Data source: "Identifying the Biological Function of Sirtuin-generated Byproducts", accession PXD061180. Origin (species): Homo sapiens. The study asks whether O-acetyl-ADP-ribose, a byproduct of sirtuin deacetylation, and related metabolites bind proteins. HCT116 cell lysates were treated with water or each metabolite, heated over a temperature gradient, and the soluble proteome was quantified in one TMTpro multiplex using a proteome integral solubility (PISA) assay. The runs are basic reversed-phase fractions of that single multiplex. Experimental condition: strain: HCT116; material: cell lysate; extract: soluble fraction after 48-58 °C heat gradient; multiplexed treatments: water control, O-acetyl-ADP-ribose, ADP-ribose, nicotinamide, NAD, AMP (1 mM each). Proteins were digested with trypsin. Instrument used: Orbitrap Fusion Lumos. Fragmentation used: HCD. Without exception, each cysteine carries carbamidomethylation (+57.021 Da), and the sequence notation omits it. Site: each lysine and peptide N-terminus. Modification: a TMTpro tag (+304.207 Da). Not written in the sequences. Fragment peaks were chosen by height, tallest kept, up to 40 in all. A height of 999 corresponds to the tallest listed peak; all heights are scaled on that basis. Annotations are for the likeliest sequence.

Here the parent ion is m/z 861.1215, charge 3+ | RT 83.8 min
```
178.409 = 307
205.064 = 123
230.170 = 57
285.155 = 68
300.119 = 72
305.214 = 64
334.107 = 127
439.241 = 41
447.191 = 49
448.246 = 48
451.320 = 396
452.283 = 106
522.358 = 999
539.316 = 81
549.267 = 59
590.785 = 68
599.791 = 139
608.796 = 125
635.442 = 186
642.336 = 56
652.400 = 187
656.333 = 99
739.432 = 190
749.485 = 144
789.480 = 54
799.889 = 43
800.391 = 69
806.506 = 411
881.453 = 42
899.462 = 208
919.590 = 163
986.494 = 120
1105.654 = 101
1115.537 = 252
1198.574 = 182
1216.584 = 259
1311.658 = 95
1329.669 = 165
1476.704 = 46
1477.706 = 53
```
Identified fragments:
y(1)+ +K 451.320
y(2)+ +A 522.358
y(3)+ +I 635.442
y(4)+ +N 749.485
y(5)+ +G 806.506
y(6)+ +L 919.590
y(8)+ +GE 1105.654
b(1)+ +F 452.283
b(2)+ +S 539.316
b(3)+ +L 652.400
b(4)+ +S 739.432
b(5)+ +C 899.462
b(6)+ +S 986.494
b(7)+ +E 1115.537
b(8)+ +T 1216.584
b(9)+ +L 1329.669
b(10)+ +M(+15.99) 1476.704
y(5)-NH3+ 789.480
b(5)-H2O+ 881.453
b(8)-H2O+ 1198.574
b(9)-H2O+ 1311.658
internal-M(+15.99)G 205.064
internal-LGN 285.155
internal-M(+15.99)GE 334.107
internal-LM(+15.99)GE 447.191
tag ion 305.214
b(10)+ M+1 1477.706
Likeliest peptide: FSLSCSETLM(+15.99)GELGNIAK
Conf.: 0.99
Modified residues: oxidation on M10 | Monoisotopic mass: 2580.3425 Da | Precursor error: +0.1 ppm | Intensity explained: 80% | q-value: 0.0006 | Source protein: Guanine deaminase (GDA, Q9Y2T3) | Species: Homo sapiens | Precursor neutral mass: 2580.343 Da